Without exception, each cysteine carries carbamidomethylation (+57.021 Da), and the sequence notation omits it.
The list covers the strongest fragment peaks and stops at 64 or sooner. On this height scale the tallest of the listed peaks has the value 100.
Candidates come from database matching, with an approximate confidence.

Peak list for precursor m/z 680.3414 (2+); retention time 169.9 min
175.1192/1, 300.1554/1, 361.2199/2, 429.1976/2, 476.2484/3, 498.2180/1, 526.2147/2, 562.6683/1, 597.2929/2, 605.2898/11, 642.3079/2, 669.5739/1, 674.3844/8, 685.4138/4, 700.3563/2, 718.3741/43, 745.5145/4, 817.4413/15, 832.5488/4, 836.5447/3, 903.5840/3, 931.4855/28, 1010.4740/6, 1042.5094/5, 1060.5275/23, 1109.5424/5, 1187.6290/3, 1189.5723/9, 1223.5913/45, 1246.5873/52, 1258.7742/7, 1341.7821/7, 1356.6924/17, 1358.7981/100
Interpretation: IGEENVLEDSVR
Probability correct: 99%
Formula: C56H94N16O23
Precursor mass error: +0.3 ppm
Bonds covered: 10 of 11
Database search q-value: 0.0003
Organism: Physcomitrium patens
Measured neutral mass: 1358.668 Da
Order not shown by the fragments: S10-V11
Fragment matches:
- y1, 175.1192
- y3, 361.2199
- y4, 476.2484
- y5, 605.2898
- y6, 718.3741
- y7, 817.4413
- y8, 931.4855
- y9, 1060.5275
- y10, 1189.5723
- y11, 1246.5873
- b3, 300.1554
- b4, 429.1976
- b6, 642.3079
- y6-H2O, 700.3563
- y9-H2O, 1042.5094
- b5-NH3, 526.2147

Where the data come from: The sample derives from Physcomitrium patens. Digestion of the proteins employed trypsin. Instrument | LTQ Orbitrap Velos.